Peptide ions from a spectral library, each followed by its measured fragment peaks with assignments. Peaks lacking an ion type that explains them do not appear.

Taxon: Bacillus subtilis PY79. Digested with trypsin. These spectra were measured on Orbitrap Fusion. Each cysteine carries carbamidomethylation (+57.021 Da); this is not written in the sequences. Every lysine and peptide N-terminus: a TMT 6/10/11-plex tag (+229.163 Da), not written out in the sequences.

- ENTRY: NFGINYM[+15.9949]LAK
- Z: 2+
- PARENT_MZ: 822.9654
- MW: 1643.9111
#mass/charge, Height, Annotation
230.171, 1000, whole tag
316.219, 104, a1
344.214, 267, b1
376.277, 447, y1
447.315, 167, y2
463.288, 132, a2
491.283, 134, b2
548.305, 305, b3
560.399, 211, y3
633.394, 166, a4
643.437, 130, y4-CH4SO
661.389, 152, b4
775.433, 299, b5
790.969, 706, precursor-CH4SO 2+
806.499, 96, y5-CH4SO
910.502, 307, a6
920.542, 129, y6-CH4SO
938.497, 160, b6
1021.537, 195, b7-CH4SO
1205.662, 74, b9-CH4SO
1237.717, 76, y9-CH4SO
ID confidence: secure